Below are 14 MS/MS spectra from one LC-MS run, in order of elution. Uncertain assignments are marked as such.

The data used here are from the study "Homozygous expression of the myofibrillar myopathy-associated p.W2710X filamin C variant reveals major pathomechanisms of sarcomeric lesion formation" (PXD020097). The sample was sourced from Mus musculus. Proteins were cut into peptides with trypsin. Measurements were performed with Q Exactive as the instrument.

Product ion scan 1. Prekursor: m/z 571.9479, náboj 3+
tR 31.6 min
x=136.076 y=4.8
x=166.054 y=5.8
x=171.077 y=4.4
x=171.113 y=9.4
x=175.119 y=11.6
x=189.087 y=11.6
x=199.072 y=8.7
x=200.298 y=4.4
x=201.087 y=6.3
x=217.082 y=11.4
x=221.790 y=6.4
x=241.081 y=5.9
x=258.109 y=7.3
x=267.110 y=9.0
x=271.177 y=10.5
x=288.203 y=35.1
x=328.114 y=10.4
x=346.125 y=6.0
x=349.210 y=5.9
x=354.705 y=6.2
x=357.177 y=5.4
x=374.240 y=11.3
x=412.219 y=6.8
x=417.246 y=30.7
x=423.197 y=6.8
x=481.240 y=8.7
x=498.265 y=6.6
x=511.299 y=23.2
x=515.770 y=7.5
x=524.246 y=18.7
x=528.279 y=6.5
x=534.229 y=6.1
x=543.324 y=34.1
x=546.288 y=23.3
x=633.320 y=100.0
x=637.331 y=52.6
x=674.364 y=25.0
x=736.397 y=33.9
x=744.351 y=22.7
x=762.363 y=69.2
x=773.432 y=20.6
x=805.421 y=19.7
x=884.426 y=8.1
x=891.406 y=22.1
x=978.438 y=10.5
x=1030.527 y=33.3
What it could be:
1. ITHEK[Formyl]VSEESEELR, 90%
Molecular formula: C71H116N20O29
Precursor error: +0.1 ppm
Assignments: 175.119 y(1), 288.203 y(2), 417.246 y(3), 546.288 y(4), 633.320 y(5), 762.363 y(6), 891.406 y(7), 978.438 y(8), 481.240 b(4), 637.331 b(5), 736.397 b(6), 412.219 b(7)++, 271.177 y(2)-NH3, 528.279 y(4)-H2O, 744.351 y(6)-H2O, 805.421 b(7)-H2O, 189.087 SE-CO internal, 199.072 SE-H2O internal, 217.082 SE internal, 267.110 HE internal, 328.114 SEE-H2O internal, 346.125 SEE internal, 423.197 HEK[Formyl] internal, 524.246 THEK[Formyl] internal

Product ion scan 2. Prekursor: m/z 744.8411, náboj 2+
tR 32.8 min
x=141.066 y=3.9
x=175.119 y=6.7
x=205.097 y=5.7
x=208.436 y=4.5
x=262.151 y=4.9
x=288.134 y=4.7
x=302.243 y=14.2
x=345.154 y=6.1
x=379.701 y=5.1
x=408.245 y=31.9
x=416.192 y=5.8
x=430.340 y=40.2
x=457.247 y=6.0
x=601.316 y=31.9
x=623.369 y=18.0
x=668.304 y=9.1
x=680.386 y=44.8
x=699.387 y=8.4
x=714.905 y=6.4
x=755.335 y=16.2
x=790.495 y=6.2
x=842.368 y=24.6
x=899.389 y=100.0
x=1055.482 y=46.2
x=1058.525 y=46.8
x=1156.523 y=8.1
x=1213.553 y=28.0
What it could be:
1. AGFGTK[Formyl]GSSSSMTSR, 90%
Molecular formula: C59H97N19O24S
Precursor error: +0.1 ppm
Assignments: 175.119 y(1), 262.151 y(2), 668.304 y(6), 755.335 y(7), 842.368 y(8), 899.389 y(9), 1055.482 y(10), 1156.523 y(11), 1213.553 y(12), 416.192 b(5)-H2O, 205.097 GF internal

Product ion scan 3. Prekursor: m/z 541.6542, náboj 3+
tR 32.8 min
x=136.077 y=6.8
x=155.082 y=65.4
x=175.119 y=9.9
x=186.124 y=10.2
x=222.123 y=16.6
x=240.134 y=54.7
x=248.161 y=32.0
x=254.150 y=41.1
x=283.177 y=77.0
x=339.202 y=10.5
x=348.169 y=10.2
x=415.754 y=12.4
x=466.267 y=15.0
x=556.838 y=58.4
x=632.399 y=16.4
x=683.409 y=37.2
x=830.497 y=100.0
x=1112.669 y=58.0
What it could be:
1. EKPGVPGKPTITAVTK, 90%
Molecular formula: C73H127N19O22
Precursor error: +0.3 ppm
Assignments: 248.161 y(2), 632.399 y(6), 830.497 y(8), 415.754 y(8)++, 1112.669 y(11), 556.838 y(11)++, 683.409 y(14)++, 240.134 b(2)-H2O, 155.082 PG internal, 186.124 GK internal, 254.150 PGV internal, 283.177 KPG internal

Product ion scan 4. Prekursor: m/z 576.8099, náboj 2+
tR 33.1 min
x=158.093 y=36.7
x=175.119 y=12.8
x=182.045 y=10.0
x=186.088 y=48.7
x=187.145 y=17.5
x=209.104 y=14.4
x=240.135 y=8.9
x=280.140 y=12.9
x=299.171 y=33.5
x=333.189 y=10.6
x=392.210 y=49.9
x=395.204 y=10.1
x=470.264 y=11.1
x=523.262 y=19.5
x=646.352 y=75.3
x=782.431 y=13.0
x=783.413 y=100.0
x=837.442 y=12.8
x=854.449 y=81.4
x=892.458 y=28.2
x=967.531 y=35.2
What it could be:
1. NALAHALQ[Deamidated]SAR, 95%
Molecular formula: C48H81N17O16
Precursor error: +0.5 ppm
Assignments: 175.119 y(1), 333.189 y(3), 646.352 y(6), 783.413 y(7), 392.210 y(7)++, 854.449 y(8), 967.531 y(9), 186.088 b(2), 299.171 b(3), 158.093 a(2), 209.104 AH internal, 280.140 AHA internal

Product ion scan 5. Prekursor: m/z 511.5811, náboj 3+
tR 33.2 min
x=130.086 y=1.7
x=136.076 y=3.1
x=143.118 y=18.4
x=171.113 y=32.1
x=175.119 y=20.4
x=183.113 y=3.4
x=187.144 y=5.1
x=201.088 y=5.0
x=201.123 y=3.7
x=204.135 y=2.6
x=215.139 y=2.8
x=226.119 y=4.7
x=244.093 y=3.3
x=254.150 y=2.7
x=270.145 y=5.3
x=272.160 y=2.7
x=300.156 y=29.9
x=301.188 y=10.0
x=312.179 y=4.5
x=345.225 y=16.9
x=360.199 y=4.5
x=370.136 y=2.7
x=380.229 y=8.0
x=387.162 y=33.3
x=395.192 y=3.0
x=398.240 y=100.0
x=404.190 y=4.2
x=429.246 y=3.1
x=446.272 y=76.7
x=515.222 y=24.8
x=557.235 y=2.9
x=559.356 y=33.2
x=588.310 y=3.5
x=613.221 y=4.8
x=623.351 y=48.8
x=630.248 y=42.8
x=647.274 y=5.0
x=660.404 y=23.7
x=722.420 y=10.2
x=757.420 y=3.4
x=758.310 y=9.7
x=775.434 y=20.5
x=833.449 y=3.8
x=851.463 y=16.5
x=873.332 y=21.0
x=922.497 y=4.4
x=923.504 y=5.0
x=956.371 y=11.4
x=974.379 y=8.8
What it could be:
1. RN[Deamidated]DQDQDTITGLR, 95%
Molecular formula: C60H101N21O26
Precursor error: -0.8 ppm
Assignments: 175.119 y(1), 345.225 y(3), 446.272 y(4), 559.356 y(5), 660.404 y(6), 775.434 y(7), 387.162 b(3), 515.222 b(4), 630.248 b(5), 758.310 b(6), 873.332 b(7), 974.379 b(8), 429.246 y(4)-NH3, 757.420 y(7)-H2O, 370.136 b(3)-NH3, 613.221 b(5)-NH3, 956.371 b(8)-H2O, 143.118 GL-CO internal, 171.113 GL internal, 187.144 TI-CO internal, 215.139 TI internal, 244.093 DQ internal, 254.150 ITG-H2O internal, 272.160 ITG internal

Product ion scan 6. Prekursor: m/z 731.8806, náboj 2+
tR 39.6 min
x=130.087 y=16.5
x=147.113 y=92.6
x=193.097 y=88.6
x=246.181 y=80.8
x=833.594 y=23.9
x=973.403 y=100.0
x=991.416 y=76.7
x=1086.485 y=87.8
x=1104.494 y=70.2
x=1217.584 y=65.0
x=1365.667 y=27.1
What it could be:
1. [Carbamidomethyl]-YGTDHTSATLIVK, 35%
Assignments: 147.113 y(1), 246.181 y(2), 991.416 b(9), 1104.494 b(10), 1217.584 b(11), 130.087 y(1)-NH3, 973.403 b(9)-H2O, 1086.485 b(10)-H2O, 193.097 a(1)

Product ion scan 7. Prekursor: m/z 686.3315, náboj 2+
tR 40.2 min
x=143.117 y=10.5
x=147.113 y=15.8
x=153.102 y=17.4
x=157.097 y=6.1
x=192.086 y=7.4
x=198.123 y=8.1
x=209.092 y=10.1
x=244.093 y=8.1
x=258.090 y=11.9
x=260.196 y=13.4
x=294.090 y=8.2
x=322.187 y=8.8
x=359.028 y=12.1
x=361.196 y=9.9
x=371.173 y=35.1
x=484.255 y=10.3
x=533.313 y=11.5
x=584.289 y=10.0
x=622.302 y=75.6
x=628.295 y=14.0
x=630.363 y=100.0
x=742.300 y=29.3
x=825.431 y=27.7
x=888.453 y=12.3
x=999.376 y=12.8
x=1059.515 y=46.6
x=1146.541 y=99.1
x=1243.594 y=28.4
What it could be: no confident match

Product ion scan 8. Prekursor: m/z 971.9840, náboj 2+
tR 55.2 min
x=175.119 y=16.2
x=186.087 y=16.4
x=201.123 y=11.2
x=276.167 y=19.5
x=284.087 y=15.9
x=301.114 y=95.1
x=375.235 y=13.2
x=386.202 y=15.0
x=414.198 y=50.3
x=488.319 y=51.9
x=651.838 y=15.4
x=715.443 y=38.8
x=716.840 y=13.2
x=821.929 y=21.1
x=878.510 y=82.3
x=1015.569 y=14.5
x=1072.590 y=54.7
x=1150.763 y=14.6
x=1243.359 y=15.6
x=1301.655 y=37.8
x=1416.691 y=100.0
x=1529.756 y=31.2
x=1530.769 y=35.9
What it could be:
1. GQDLIDNN[Deamidated]GHYQVIVTR, 95%
Molecular formula: C83H131N25O29
Precursor error: -0.5 ppm
Assignments: 175.119 y(1), 276.167 y(2), 375.235 y(3), 488.319 y(4), 715.443 y(6), 878.510 y(7), 1015.569 y(8), 1072.590 y(9), 1301.655 y(11), 1416.691 y(12), 821.929 y(14)++, 186.087 b(2), 301.114 b(3), 414.198 b(4), 284.087 b(3)-NH3, 386.202 a(4), 201.123 VT internal

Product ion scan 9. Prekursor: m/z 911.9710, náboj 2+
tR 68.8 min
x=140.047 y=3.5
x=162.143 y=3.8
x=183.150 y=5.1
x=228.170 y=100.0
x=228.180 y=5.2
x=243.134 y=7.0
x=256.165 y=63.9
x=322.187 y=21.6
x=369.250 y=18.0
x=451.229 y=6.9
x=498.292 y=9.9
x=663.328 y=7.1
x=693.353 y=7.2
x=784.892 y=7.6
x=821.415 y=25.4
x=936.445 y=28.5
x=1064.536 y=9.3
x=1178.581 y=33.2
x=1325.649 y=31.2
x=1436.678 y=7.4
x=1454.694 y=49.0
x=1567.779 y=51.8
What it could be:
1. [Carbamidomethyl]-VVIEFNKDQLEEFR, 75%
Assignments: 322.187 y(2), 451.229 y(3), 693.353 y(5), 821.415 y(6), 936.445 y(7), 1064.536 y(8), 1178.581 y(9), 1325.649 y(10), 663.328 y(10)++, 1454.694 y(11), 1567.779 y(12), 256.165 b(2), 369.250 b(3), 498.292 b(4), 1436.678 y(11)-H2O, 228.170 a(2), 243.134 IE internal

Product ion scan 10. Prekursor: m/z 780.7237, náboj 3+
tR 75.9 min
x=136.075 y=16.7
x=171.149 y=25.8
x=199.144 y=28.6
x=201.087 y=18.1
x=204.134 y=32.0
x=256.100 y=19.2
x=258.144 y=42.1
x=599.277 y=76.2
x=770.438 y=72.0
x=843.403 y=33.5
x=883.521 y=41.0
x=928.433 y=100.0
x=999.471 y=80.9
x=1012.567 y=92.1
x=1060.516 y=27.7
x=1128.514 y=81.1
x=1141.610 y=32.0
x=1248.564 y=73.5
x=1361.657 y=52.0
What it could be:
1. KLELQSALEEAEASLEHEEGK, 90%
Molecular formula: C99H162N26O39
Precursor error: +0.0 ppm
Assignments: 204.134 y(2), 599.277 y(5), 928.433 y(8), 999.471 y(9), 1128.514 y(10), 770.438 b(7), 883.521 b(8), 1012.567 b(9), 1141.610 b(10), 201.087 EA internal

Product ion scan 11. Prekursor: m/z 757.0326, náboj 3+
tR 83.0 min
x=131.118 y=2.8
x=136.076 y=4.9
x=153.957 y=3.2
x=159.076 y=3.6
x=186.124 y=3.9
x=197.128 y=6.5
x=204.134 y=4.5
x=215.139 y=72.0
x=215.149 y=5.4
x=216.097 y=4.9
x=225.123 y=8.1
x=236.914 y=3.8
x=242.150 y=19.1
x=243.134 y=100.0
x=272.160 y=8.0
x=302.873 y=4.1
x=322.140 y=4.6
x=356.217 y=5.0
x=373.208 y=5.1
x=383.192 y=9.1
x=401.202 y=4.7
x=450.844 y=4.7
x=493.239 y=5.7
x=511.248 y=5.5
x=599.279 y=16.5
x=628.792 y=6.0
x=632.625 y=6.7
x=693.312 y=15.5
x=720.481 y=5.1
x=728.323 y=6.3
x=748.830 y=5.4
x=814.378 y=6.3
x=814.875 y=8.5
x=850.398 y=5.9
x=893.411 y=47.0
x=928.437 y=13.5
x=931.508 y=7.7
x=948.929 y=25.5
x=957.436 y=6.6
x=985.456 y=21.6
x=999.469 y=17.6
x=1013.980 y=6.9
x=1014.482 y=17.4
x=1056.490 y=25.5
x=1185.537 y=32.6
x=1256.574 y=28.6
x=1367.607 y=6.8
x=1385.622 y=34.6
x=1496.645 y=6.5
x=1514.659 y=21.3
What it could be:
1. LELQSALEEAE[Carbamidomethyl]ASLEHEEGK, 60%
2. LELQSALEEAEASLE[Carbamidomethyl]HEEGK, 5%
These differ only in where the modification sits.
Assignments for the leading candidate: 204.134 y(2), 599.279 y(5), 728.323 y(6), 928.437 y(8), 999.469 y(9), 1185.537 y(10), 1256.574 y(11), 628.792 y(11)++, 1385.622 y(12), 693.312 y(12)++, 1514.659 y(13), 814.378 y(14)++, 893.411 y(16)++, 957.436 y(17)++, 1013.980 y(18)++, 243.134 b(2), 356.217 b(3), 186.124 y(2)-H2O, 1367.607 y(12)-H2O, 1496.645 y(13)-H2O, 748.830 y(13)-H2O++, 948.929 y(17)-NH3++, 225.123 b(2)-H2O, 215.139 a(2), 159.076 SA internal, 216.097 QS internal, 242.150 LQ internal, 272.160 SAL internal, 401.202 SALE internal, 814.875 y(14)++ iso1

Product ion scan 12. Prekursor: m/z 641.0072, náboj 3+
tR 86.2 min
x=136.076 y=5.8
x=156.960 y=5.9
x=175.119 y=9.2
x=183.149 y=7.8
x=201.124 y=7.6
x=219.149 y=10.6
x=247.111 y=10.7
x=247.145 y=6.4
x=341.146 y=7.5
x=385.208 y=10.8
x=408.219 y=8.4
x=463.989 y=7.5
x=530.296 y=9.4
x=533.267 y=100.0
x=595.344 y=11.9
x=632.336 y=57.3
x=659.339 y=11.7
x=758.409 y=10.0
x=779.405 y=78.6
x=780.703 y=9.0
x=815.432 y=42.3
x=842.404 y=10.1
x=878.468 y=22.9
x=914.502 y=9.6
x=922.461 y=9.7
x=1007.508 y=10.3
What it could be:
1. [Formyl]-VEKPLYGVEVFVGETAR, 85%
Molecular formula: C88H137N21O27
Precursor error: +0.3 ppm
Assignments: 175.119 y(1), 533.267 y(5), 632.336 y(6), 779.405 y(7), 878.468 y(8), 1007.508 y(9), 385.208 b(3), 595.344 b(5), 758.409 b(6), 815.432 b(7), 408.219 b(7)++, 914.502 b(8), 219.149 VF-CO internal, 247.145 VF internal, 530.296 PLYGV internal, 659.339 PLYGVE internal, 136.076 imm(Y)

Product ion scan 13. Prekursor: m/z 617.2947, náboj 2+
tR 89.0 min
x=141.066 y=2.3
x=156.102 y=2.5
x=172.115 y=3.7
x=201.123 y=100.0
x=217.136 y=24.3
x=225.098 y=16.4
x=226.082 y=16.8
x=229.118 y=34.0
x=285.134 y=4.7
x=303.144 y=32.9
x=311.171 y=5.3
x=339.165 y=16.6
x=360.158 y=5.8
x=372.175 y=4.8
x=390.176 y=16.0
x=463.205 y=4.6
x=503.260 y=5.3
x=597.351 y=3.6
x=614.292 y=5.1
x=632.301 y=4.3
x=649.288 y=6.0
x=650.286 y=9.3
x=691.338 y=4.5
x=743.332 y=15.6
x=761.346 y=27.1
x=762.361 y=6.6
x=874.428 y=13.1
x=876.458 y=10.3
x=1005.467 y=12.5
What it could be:
1. DIMIEELSHF, 99%
Molecular formula: C55H84N12O18S
Precursor error: +0.1 ppm
Assignments: 303.144 y(2), 390.176 y(3), 503.260 y(4), 632.301 y(5), 761.346 y(6), 874.428 y(7), 1005.467 y(8), 229.118 b(2), 360.158 b(3), 285.134 y(2)-H2O, 614.292 y(5)-H2O, 743.332 y(6)-H2O, 372.175 y(6)-H2O++, 201.123 a(2), 225.098 SH internal

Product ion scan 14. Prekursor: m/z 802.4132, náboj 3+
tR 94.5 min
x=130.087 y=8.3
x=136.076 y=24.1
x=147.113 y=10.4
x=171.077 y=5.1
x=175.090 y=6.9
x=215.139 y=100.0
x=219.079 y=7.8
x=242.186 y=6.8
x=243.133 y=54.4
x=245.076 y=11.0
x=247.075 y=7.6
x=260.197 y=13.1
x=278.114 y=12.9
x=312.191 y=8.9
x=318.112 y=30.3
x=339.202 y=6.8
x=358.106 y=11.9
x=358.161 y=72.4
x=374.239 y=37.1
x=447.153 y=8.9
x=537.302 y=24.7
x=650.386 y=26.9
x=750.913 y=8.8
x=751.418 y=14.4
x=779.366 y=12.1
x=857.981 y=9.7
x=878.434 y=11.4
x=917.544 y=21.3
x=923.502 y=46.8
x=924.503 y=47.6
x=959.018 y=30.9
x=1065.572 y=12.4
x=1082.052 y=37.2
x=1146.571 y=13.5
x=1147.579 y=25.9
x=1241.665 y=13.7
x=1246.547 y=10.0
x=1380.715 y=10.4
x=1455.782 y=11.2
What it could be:
1. IEDMAMLTFLH[Carbamidomethyl]EPAVLYNLK, 55%
2. IEDMAMLTFLHE[Carbamidomethyl]PAVLYNLK, 15%
These differ only in where the modification sits.
Assignments for the leading candidate: 147.113 y(1), 260.197 y(2), 374.239 y(3), 537.302 y(4), 650.386 y(5), 917.544 y(8), 750.913 y(12)++, 857.981 y(14)++, 923.502 y(15)++, 959.018 y(16)++, 1082.052 y(18)++, 1146.571 y(19)++, 243.133 b(2), 358.161 b(3), 130.087 y(1)-NH3, 242.186 y(2)-H2O, 215.139 a(2), 219.079 DM-CO internal, 245.076 ED internal, 247.075 DM internal, 278.114 YN internal, 318.112 DMA internal, 447.153 EDMA internal, 136.076 imm(Y), 751.418 y(12)++ iso1